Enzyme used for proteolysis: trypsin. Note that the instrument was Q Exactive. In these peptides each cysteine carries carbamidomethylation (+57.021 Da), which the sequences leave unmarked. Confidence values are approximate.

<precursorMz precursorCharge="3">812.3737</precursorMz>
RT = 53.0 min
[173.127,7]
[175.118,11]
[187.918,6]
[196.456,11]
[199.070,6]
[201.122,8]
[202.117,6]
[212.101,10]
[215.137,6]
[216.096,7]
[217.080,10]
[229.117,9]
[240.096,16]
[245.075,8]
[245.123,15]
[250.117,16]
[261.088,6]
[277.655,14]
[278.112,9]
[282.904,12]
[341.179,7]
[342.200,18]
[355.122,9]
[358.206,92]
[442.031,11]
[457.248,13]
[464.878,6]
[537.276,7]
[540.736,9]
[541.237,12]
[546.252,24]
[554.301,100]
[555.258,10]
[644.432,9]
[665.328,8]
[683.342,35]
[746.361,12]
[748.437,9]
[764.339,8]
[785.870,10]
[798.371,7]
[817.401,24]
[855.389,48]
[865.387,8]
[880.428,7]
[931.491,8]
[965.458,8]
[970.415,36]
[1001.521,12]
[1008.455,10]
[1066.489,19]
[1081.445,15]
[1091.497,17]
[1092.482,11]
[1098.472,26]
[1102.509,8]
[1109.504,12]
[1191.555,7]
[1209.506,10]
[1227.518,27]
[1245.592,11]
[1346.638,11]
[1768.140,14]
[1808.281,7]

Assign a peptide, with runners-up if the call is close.
SR(+0.98)IKEDYDTVEQDGDEPGPQR
Reliability: 90%

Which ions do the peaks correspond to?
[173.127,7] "int. TV-CO"
[175.118,11] "y1"
[187.918,6] "none"
[196.456,11] "none"
[199.070,6] "int. DT-H2O"
[201.122,8] "int. TV"
[202.117,6] "none"
[212.101,10] "none"
[215.137,6] "none"
[216.096,7] "none"
[217.080,10] "int. DT"
[229.117,9] "int. VE"
[240.096,16] "none"
[245.075,8] "int. ED"
[245.123,15] "b2"
[250.117,16] "none"
[261.088,6] "none"
[277.655,14] "y5^2"
[278.112,9] "none"
[282.904,12] "none"
[341.179,7] "b3-NH3"
[342.200,18] "none"
[355.122,9] "none"
[358.206,92] "b3"
[442.031,11] "none"
[457.248,13] "y4"
[464.878,6] "none"
[537.276,7] "y5-NH3"
[540.736,9] "y10-H2O^2"
[541.237,12] "y10-H2O^2 M+1"
[546.252,24] "b9-H2O^2"
[554.301,100] "y5"
[555.258,10] "b9^2"
[644.432,9] "none"
[665.328,8] "y6-H2O"
[683.342,35] "y6"
[746.361,12] "none"
[748.437,9] "none"
[764.339,8] "none"
[785.870,10] "none"
[798.371,7] "y7"
[817.401,24] "none"
[855.389,48] "y8"
[865.387,8] "none"
[880.428,7] "none"
[931.491,8] "none"
[965.458,8] "none"
[970.415,36] "y9"
[1001.521,12] "none"
[1008.455,10] "b8"
[1066.489,19] "none"
[1081.445,15] "y10-NH3"
[1091.497,17] "b9-H2O"
[1092.482,11] "b9-NH3"
[1098.472,26] "y10"
[1102.509,8] "none"
[1109.504,12] "b9"
[1191.555,7] "b10-NH3"
[1209.506,10] "y11-H2O"
[1227.518,27] "y11"
[1245.592,11] "none"
[1346.638,11] "none"
[1768.140,14] "none"
[1808.281,7] "none"

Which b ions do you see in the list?
b2, b3, b8 and b9.

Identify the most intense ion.
The annotation at m/z 554.301 is y5, which stands for the last 5 residues (PGPQR), charge 1+.

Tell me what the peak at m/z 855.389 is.
The peak at m/z 855.389 is y8: the last 8 residues (GDEPGPQR), charge 1+.

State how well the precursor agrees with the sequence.
Calculation gives m/z 812.3701, hence an error of +4.4 ppm.